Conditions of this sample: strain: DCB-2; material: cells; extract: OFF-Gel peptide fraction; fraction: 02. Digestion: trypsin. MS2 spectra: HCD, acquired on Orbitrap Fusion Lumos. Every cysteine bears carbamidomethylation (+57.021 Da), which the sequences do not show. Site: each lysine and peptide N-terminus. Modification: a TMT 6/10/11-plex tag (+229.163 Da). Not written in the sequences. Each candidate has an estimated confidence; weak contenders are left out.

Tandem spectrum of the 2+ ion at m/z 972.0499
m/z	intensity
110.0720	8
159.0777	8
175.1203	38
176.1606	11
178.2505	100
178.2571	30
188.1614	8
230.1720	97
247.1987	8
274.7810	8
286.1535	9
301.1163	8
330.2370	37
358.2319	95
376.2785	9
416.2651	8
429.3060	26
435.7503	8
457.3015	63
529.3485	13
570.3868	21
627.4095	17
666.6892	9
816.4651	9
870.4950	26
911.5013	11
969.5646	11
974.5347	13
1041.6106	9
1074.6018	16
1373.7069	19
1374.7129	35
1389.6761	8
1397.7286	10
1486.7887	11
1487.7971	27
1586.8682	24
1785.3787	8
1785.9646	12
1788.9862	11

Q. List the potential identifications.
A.
1. QVIGNEVASGTEIIQR: 99%

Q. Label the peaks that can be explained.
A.
- 175.1203: y1
- 416.2651: y3
- 529.3485: y4
- 816.4651: y7
- 974.5347: y9
- 1373.7069: y13
- 1486.7887: y14
- 358.2319: b1
- 457.3015: b2
- 570.3868: b3
- 627.4095: b4
- 870.4950: b6
- 969.5646: b7
- 286.1535: y2-NH3
- 1397.7286: b12-NH3
- 330.2370: a1
- 429.3060: a2
- 159.0777: int AS
- 301.1163: int GNE
- 230.1720: whole tag

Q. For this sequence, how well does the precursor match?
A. The mass error is +8.5 ppm, as the calculated m/z is 972.0416.

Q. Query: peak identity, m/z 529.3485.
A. The ion y4 accounts for m/z 529.3485: the last 4 residues (IIQR), charge 1+.

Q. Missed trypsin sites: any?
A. Count: 0.

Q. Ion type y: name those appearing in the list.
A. y1, y3, y4, y7, y9, y13 and y14.